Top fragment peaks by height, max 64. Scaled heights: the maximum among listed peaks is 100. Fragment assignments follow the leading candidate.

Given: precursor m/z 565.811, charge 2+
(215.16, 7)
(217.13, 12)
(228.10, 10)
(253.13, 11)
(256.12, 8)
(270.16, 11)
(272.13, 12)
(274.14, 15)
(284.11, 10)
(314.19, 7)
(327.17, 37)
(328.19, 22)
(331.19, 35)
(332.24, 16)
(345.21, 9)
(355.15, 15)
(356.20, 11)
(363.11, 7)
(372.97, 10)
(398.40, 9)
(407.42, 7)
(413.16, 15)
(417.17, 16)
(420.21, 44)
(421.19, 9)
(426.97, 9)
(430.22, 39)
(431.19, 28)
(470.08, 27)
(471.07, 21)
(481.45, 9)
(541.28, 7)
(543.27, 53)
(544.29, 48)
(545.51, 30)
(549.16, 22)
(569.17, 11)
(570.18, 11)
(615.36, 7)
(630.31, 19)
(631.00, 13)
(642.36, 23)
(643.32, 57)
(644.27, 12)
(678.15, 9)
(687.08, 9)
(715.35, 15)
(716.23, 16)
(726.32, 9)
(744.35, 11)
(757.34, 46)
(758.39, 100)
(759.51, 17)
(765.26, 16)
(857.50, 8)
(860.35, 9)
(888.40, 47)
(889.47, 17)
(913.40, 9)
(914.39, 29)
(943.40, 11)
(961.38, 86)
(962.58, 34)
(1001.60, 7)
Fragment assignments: y3 +GVR = 331.19, y4 +V = 430.22, y5 +I = 543.27, y5^2 = 272.13, y6 +V = 642.36, y7 +D = 757.34, y9 +GV = 913.40, b2 +ES = 217.13, b4 +GV = 372.97, y3-17 = 314.19, y4-17 = 413.16, b4-18 = 355.15, b5-18 = 470.08, b6-18 = 569.17, a4 = 345.21, y2-18 or b3-18 = 256.12, y2 or b3 = 274.14
Ranking: {"ESGVDVIVGVR with an M+1 precursor": "very weak, 30%"}

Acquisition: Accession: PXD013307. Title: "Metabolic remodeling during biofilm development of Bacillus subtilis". The sample under study is from Bacillus subtilis subsp. subtilis NCIB 3610 = ATCC 6051 = DSM 10. Recorded for this sample: strain: NCIB 3610; material: pellicle biofilm cells; time: 28 h. Proteins were subjected to digestion with trypsin. Dissociation method: HCD. MS2 resolution: low (0.5 m/z tolerance).